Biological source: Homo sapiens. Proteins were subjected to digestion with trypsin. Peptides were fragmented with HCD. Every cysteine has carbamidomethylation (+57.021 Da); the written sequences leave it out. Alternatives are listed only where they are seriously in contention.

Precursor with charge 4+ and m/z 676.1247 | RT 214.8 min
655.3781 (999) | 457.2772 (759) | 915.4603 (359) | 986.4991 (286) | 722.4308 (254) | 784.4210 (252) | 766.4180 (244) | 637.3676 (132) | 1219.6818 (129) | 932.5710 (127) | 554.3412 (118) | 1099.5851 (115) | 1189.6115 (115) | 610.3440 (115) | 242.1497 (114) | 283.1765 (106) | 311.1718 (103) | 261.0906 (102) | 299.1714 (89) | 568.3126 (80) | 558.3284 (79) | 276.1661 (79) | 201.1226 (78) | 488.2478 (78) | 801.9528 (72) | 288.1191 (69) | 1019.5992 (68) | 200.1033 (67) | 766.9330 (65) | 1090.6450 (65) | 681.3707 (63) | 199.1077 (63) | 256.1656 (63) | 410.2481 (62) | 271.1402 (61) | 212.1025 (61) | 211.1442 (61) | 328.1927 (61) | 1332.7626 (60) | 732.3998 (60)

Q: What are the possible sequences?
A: GLQVRPAPLSAELQAALAMEPTPGGVK
Match confidence: confident
Not ruled out: -

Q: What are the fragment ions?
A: y7 (655.3781) | y5 (457.2772) | y9 (915.4603) | y10 (986.4991) | b7 (722.4308) | y8 (784.4210) | y7-H2O (637.3676) | b12 (1219.6818) | b9 (932.5710) | b5 (554.3412) | y11 (1099.5851) | b12 2+ (610.3440) | internal LQ (242.1497) | internal PGGV (311.1718) | internal ME (261.0906) | b3 (299.1714) | y6 (558.3284) | internal LS (201.1226) | b16 2+ (801.9528) | internal SAE (288.1191) | b10 (1019.5992) | internal QA (200.1033) | b11 (1090.6450) | internal PT (199.1077) | internal AAL (256.1656) | b8 2+ (410.2481) | internal QAA (271.1402) | internal PGG (212.1025) | internal PL (211.1442) | y7 2+ (328.1927) | b13 (1332.7626)

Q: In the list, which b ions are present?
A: b3, b5, b7, b8, b9, b10, b11, b12, b13 and b16.

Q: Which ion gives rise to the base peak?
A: Ion: y7. m/z: 655.3781. Corresponds to the last 7 residues (PTPGGVK), charge 1+.

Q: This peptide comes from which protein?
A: Diphosphomevalonate decarboxylase (MVD, P53602), residues 342 to 368.

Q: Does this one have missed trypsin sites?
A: None were missed.